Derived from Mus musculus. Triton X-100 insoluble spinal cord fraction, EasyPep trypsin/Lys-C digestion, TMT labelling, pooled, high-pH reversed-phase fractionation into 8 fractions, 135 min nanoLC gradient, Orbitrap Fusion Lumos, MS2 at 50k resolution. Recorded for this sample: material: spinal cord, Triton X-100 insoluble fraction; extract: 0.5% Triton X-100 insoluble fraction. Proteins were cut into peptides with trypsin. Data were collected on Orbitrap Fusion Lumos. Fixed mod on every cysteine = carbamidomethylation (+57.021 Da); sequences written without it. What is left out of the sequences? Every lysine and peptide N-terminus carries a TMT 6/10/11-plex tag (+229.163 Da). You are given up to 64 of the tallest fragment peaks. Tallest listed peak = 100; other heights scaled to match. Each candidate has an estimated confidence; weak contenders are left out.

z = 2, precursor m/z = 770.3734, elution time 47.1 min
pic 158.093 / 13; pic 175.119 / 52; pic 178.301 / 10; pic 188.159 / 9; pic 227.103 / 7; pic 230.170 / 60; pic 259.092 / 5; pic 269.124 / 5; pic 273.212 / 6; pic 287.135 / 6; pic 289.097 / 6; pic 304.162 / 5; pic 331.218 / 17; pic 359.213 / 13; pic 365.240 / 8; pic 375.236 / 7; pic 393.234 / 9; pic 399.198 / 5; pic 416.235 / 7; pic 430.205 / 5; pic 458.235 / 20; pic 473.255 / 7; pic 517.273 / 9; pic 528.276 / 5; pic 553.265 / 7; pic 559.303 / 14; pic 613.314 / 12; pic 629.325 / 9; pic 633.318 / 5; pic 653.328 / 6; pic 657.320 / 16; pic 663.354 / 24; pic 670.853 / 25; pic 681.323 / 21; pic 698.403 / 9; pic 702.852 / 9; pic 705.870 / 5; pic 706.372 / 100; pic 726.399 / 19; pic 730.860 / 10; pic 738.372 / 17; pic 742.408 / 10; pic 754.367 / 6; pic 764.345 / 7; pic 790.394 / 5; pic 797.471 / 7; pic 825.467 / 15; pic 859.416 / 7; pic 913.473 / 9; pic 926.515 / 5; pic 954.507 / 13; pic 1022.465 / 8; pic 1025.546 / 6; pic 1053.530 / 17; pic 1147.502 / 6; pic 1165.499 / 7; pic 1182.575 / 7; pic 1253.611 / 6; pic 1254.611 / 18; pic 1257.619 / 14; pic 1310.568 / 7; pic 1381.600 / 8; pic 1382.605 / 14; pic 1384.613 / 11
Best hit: YCQPEEEVTR [almost certain, 99%]
Modifications: only the fixed ones; Theoretical neutral mass: 1538.7238 Da; Matched intensity: 25%; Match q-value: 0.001; From protein: DnaJ homolog subfamily C member 14 (Dnajc14, Q921R4); Protein's organism: Mus musculus; Observed mass: 1538.732 Da; Order not fixed by the main ion series: P4-E5, V8-T9
Assigned peaks:
175.119 → y1
375.236 → y3
633.318 → y5
859.416 → y7
1147.502 → y9
393.234 → b1
553.265 → b2
681.323 → b3
1165.499 → b7
158.093 → y1-NH3
365.240 → a1
653.328 → a3
230.170 → whole tag